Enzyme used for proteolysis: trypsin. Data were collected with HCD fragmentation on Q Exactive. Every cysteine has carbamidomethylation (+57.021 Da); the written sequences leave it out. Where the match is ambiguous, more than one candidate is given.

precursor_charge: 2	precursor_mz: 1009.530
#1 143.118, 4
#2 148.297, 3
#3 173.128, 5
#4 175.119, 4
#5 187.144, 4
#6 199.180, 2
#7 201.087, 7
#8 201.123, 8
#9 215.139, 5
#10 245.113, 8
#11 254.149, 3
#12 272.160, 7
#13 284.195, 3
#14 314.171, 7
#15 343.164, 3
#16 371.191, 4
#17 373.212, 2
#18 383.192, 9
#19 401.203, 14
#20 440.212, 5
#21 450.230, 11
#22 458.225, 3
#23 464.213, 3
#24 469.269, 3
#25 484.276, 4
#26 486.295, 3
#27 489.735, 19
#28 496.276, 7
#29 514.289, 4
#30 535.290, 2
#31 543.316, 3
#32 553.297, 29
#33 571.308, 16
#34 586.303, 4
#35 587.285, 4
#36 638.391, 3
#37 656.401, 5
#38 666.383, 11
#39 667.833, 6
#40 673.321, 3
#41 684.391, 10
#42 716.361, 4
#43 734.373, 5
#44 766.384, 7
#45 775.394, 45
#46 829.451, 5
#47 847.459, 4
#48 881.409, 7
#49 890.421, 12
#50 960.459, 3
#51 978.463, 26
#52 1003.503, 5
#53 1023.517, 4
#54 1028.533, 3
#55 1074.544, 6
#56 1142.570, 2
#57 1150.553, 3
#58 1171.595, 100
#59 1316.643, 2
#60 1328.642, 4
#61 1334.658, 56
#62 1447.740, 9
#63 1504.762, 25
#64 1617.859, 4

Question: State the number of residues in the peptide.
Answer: Residue count: 19.

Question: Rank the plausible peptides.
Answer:
#1 SIAELGIYPAIDPLDSTSR [99%]

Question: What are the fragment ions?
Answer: y(1) (175.119), y(4) (450.230), y(7) (775.394), y(8) (890.421), y(9) (1003.503), y(10) (1074.544), y(11) (1171.595), y(11) 2+ (586.303), y(12) (1334.658), y(12) 2+ (667.833), y(13) (1447.740), y(14) (1504.762), y(15) (1617.859), b(2) (201.123), b(3) (272.160), b(4) (401.203), b(5) (514.289), b(6) (571.308), b(7) (684.391), b(8) (847.459), y(12)-H2O (1316.643), b(3)-H2O (254.149), b(4)-H2O (383.192), b(5)-H2O (496.276), b(6)-H2O (553.297), b(7)-H2O (666.383), b(8)-H2O (829.451), a(2) (173.128), a(5) (486.295), a(6) (543.316), a(7) (656.401), int AE (201.087), int LGI (284.195), int IAE (314.171), int AELG (371.191)

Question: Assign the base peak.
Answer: The signal at m/z 1171.595 is annotated y(11): the last 11 residues (PAIDPLDSTSR), charge 1+.

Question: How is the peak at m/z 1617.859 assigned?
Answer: The peak at m/z 1617.859 comes from y(15), that is, the last 15 residues (LGIYPAIDPLDSTSR), charge 1+.

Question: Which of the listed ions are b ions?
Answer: b2, b3, b4, b5, b6, b7 and b8.